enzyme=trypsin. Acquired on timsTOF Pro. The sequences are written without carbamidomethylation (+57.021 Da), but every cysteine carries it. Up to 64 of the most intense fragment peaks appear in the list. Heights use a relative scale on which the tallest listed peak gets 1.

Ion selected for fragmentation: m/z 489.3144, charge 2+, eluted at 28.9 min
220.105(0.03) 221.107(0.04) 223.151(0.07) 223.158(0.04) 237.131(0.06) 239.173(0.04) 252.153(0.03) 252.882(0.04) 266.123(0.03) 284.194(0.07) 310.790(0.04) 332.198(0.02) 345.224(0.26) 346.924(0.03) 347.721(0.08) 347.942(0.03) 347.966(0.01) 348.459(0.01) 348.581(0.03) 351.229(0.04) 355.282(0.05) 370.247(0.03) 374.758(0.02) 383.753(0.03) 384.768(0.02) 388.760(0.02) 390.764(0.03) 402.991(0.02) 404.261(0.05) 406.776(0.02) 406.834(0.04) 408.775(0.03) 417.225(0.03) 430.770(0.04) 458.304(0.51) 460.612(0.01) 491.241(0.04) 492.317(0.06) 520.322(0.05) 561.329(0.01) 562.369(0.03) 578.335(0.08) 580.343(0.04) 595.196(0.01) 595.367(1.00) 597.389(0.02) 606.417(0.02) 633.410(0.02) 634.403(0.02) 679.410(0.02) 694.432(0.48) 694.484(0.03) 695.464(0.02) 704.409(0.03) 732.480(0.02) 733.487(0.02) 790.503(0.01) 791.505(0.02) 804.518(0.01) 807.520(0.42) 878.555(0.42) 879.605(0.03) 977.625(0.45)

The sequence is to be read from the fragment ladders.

The precursor's neutral mass is 976.614 Da, given m/z 489.3144 and charge 2+.

From the C-terminus, the y series, with water plus one proton (19.018) as its origin:
y? 345.224: +326.206 = a gap, left open
y? 458.304: +113.080 = L/I
y? 595.367: +137.063 = H
y? 694.432: +99.065 = V
y? 807.520: +113.088 = L/I
y? 878.555: +71.035 = A
Last y ion to MH+: 99.07 = V

From a start of one proton (1.007), the b ions read from the N-terminal end:
b? 284.194: +283.187 = a gap, left open
b? 520.322: +236.128 = perhaps H + V (order unknown)
b? 633.410: +113.088 = L/I
b? 732.480: +99.070 = V
Mass difference, last b ion to MH+ minus H2O: 227.13 = perhaps A + R, or L/I + N, or Q + V (order unknown)

So far the sequence reads VALVHLV<227.13>, with masses in place of the unread parts. Any L could be I.

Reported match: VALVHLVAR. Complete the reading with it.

227.13 Da is AR, whose residues add up to 227.138.
The peptide's calculated mass is 976.618 Da.

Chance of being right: 99%
Explained peaks: b3 (284.194); y3 (345.224); y6++ (347.721); y7++ (404.261); y4 (458.304); b5 (520.322); y5-NH3 (578.335); y5 (595.367); b6 (633.410); y6 (694.432); b7 (732.480); y7-NH3 (790.503); y7 (807.520); y8 (878.555); prec (977.625)